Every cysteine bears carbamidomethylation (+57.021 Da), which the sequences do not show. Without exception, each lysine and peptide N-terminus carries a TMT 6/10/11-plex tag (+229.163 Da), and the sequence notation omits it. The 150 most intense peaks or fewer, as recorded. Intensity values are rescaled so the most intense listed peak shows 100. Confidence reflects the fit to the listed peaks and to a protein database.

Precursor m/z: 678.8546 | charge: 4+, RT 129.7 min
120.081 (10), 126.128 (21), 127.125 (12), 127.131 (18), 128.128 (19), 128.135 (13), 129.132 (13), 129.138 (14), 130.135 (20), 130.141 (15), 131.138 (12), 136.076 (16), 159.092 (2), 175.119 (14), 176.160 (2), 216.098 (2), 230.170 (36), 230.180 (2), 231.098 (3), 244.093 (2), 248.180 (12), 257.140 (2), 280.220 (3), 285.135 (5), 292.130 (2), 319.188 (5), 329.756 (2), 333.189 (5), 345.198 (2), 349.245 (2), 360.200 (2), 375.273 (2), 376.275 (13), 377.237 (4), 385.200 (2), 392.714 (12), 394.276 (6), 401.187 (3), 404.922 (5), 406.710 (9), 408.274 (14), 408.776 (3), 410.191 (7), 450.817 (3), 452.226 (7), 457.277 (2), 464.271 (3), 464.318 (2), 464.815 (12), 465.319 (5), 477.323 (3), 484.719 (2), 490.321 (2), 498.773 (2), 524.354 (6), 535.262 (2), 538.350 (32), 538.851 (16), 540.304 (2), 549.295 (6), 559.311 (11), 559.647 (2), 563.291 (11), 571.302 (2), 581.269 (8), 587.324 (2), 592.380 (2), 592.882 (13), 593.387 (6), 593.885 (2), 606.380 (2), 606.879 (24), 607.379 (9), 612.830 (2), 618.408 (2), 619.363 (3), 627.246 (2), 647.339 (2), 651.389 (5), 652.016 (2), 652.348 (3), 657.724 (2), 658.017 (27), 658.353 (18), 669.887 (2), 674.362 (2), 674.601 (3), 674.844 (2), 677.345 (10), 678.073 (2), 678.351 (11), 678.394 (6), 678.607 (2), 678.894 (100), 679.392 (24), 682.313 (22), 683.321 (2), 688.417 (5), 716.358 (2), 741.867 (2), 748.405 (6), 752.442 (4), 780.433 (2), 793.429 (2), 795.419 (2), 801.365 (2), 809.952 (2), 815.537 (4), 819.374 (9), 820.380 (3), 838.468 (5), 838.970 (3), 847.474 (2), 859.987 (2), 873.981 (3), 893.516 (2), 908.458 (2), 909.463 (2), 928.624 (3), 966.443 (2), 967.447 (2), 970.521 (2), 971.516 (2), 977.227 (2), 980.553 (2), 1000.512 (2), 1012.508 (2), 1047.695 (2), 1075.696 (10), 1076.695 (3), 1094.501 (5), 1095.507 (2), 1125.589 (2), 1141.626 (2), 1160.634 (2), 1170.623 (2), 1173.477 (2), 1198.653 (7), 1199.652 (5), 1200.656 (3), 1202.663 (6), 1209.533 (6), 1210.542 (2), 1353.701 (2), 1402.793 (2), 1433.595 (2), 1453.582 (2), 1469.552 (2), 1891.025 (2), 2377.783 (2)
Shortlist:
* KVELFHYQDGAFHTEYNR | confident
Molecular formula: C119[13C]8H184N30[15N]2O34
Calculated mass: 2711.3862 Da
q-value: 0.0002
From protein: Protein disulfide-isomerase A5 (PDIA5, Q14554)
Residues: 107-124
Observed mass: 2711.389 Da
Fragment assignments: 120.081 -> immonium F; 126.128 -> reporter ion; 127.125 -> reporter ion; 127.131 -> reporter ion; 128.128 -> reporter ion; 128.135 -> reporter ion; 129.132 -> reporter ion; 129.138 -> reporter ion; 130.135 -> reporter ion; 130.141 -> reporter ion; 131.138 -> reporter ion; 136.076 -> immonium Y; 175.119 -> y1; 216.098 -> int(QD-28); 230.170 -> tag ion; 231.098 -> int(TE); 244.093 -> int(QD); 257.140 -> int(FH-28); 285.135 -> int(FH); 292.130 -> int(YQ); 401.187 -> y6-18^2; 404.922 -> b6^3; 408.274 -> b3^2; 408.776 -> b3^2+i; 410.191 -> y6^2; 452.226 -> y3; 464.815 -> b4^2; 465.319 -> b4^2+i; 538.350 -> b5^2; 538.851 -> b5^2+i; 540.304 -> b9^3; 559.311 -> b10^3; 559.647 -> b10^3+i; 581.269 -> y4; 606.879 -> b6^2; 607.379 -> b6^2+i; 674.601 -> p-17^4; 682.313 -> y5; 683.321 -> y5+i; 688.417 -> b7^2; 752.442 -> b8^2; 801.365 -> y6-18; 809.952 -> b9^2; 815.537 -> b3; 819.374 -> y6; 820.380 -> y6+i; 838.468 -> b10^2; 838.970 -> b10^2+i; 873.981 -> b11^2; 928.624 -> b4; 966.443 -> y7; 967.447 -> y7+i; 1047.695 -> a5; 1075.696 -> b5; 1076.695 -> b5+i; 1094.501 -> y9; 1095.507 -> y9+i; 1209.533 -> y10; 1210.542 -> y10+i

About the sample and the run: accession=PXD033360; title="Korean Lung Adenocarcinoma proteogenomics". The specimen is from Homo sapiens. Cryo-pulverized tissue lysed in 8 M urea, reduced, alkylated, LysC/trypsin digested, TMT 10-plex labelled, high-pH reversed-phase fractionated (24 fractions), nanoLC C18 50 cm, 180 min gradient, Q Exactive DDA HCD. Experimental condition: material: lung tissue; clinical group: never-smoker lung adenocarcinoma without EGFR or ALK alteration; extract: tryptic peptides, high-pH reversed-phase fraction, global proteome; fraction: 9. The protease used was trypsin. Fragmentation: HCD; instrument: Q Exactive.